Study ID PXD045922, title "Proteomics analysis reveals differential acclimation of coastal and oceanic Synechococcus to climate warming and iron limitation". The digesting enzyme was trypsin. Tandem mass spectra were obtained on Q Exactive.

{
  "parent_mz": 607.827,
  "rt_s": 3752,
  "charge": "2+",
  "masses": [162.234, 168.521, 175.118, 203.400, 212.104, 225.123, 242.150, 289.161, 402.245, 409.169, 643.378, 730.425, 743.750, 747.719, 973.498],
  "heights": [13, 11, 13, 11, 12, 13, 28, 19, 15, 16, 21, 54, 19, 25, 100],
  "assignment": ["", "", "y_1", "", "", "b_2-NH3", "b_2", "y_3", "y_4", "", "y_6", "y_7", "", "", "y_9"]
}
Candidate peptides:
* LQQDSIQLGGR, secure, 99%
Monoisotopic mass: 1213.6415 Da
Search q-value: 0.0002
Order not shown by the fragments: L1-Q2, Q3-D4, I6-Q7